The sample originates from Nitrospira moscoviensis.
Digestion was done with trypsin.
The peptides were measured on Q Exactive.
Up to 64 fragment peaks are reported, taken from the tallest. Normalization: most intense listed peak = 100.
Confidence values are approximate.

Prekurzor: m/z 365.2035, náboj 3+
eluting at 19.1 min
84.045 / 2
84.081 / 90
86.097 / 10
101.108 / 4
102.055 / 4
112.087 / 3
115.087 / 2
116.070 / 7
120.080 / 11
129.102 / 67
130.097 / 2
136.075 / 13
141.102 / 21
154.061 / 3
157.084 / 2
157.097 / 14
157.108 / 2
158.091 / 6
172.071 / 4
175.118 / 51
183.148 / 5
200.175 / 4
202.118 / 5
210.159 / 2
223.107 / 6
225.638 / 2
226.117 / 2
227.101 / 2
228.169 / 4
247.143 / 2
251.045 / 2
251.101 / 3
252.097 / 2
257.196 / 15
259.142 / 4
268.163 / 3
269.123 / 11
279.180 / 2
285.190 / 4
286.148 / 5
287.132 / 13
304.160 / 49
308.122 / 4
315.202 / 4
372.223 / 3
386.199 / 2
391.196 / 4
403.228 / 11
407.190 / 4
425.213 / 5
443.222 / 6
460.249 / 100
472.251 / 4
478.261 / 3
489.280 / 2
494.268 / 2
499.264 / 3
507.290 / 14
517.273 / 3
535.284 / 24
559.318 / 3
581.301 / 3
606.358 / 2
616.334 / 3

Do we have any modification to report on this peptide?
Nope.

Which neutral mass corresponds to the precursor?
Neutral mass: 1092.589 Da; formula: (m/z − 1.00728) × 3.

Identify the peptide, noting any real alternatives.
1. KVSYGVGVER [secure, 99%]

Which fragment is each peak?
y4+ (460.249), K-NH3 immonium (84.081), int(GV-CO) (129.102), y1+ (175.118), y2+ (304.160), b5+ (535.284), int(GV) (157.097), a5+ (507.290), Y immonium (136.075), y2-NH3+ (287.132), y3+ (403.228), int(SY-CO) (223.107), y4-NH3+ (443.222), y1-NH3+ (158.091), y3++ (202.118), y2-H2O+ (286.148), a2+ (200.175), int(SYG) (308.122), int(VSYG) (407.190), b2+ (228.169), b3+ (315.202), E immonium (102.055), a1+ (101.108), b5-H2O++ (259.142), b5-H2O+ (517.273), y6+ (616.334), R-NH3 immonium (112.087), b4+ (478.261), int(SY) (251.101), y5+ (559.318), b2-H2O+ (210.159), y1-H2O+ (157.108), E-H2O immonium (84.045), y3-NH3+ (386.199)

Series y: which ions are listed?
y1, y2, y3, y4, y5 and y6.